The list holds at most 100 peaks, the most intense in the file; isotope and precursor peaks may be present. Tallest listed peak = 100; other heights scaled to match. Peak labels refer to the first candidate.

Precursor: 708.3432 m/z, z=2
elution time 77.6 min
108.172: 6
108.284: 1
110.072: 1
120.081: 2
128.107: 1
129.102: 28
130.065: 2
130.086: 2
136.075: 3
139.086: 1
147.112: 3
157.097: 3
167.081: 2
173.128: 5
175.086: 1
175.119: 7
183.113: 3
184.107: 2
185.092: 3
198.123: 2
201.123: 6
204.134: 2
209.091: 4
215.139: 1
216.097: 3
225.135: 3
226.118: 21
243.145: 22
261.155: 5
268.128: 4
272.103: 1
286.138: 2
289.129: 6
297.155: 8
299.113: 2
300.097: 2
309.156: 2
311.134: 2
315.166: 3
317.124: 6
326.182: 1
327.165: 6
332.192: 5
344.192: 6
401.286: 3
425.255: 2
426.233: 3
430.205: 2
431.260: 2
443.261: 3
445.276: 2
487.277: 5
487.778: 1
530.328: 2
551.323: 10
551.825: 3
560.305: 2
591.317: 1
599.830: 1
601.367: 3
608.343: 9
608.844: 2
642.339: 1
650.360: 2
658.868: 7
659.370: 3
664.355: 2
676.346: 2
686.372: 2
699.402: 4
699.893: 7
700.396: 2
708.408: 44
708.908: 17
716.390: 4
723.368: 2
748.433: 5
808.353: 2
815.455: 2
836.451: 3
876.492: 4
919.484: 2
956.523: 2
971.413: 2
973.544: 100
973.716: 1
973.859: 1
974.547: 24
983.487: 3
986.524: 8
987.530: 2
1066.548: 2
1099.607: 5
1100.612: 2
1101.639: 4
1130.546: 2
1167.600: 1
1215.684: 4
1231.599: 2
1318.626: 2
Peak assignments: 147.112 [y1], 261.155 [y2], 332.192 [y3], 445.276 [y4], 608.343 [y5], 723.368 [y6], 836.451 [y7], 983.487 [y8], 1130.546 [y9], 1231.599 [y10], 1318.626 [y11], 185.092 [b2], 286.138 [b3], 808.353 [b7], 971.413 [b8], 129.102 [y1-H2O], 130.086 [y1-NH3], 243.145 [y2-H2O], 315.166 [y3-NH3], 591.317 [y5-NH3], 919.484 [y8-CH4SO], 1066.548 [y9-CH4SO], 1167.600 [y10-CH4SO], 167.081 [b2-H2O], 268.128 [b3-H2O], 157.097 [a2], 676.346 [parent-CH4SO++], 120.081 [immonium F], 136.075 [immonium Y]
Putative peptide: PSTFM[Oxidation]LDYLANK
Confidence: 0.90
Precursor mass error: -5.9 ppm
Precursor neutral mass: 1414.672 Da
Order taken from the database: none

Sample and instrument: The sample originates from Marchantia polymorpha. The sample: run type: fraction series; material: thallus with rhizoids; pooled conditions: Tak-1, Tak-2, Mpfer-1, Mpmri-1; extract: strong cation exchange fractionation; fraction: SCX fraction 8. Proteins were cut into peptides with trypsin. The peptide ions were fragmented by HCD; the mass spectrometer was Q Exactive Plus.